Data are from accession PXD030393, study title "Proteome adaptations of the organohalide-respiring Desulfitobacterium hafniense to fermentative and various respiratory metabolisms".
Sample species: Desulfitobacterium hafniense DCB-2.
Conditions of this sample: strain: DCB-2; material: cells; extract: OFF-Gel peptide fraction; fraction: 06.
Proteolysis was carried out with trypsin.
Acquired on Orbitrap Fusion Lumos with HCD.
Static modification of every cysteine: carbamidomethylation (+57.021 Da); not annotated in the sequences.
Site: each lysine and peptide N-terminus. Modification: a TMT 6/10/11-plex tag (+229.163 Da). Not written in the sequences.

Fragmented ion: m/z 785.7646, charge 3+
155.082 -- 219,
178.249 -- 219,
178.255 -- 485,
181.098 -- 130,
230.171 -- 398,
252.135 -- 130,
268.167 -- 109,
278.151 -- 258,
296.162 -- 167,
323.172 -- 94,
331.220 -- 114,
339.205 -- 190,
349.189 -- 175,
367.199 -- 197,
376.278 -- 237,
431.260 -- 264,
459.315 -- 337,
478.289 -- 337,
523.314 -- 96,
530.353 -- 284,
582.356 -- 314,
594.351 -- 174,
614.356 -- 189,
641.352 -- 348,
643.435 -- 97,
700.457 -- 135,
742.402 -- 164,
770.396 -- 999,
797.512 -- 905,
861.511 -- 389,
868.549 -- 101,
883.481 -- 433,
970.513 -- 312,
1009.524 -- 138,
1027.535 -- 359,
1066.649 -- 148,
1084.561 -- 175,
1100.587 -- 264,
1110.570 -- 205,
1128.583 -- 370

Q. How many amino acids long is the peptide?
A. 18 residues long.

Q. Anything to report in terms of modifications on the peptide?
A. Yes - oxidation on M17.

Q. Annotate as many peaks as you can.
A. [(376.278, "y1+"), (523.314, "y2+"), (594.351, "y3+"), (861.511, "y6+"), (431.260, "y6++"), (614.356, "y10++"), (331.220, "b1+"), (478.289, "b2+"), (641.352, "b3+"), (770.396, "b4+"), (883.481, "b5+"), (970.513, "b6+"), (1027.535, "b7+"), (1128.583, "b8+"), (459.315, "y2-CH4SO+"), (530.353, "y3-CH4SO+"), (643.435, "y4-CH4SO+"), (700.457, "y5-CH4SO+"), (797.512, "y6-CH4SO+"), (868.549, "y7-CH4SO+"), (1066.649, "y9-CH4SO+"), (582.356, "y10-CH4SO++"), (1009.524, "b7-H2O+"), (1110.570, "b8-H2O+"), (742.402, "a4+"), (1100.587, "a8+"), (155.082, "int(PG)"), (268.167, "int(PGL)"), (278.151, "int(TPP-H2O)"), (296.162, "int(TPP)"), (339.205, "int(APGL)"), (367.199, "int(PPTA)"), (230.171, "intact tag")]

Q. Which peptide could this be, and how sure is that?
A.
#1 TFYELSGTPPTAPGLAM[Oxidation]K, probability 99%

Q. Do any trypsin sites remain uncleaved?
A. Missed sites: 0.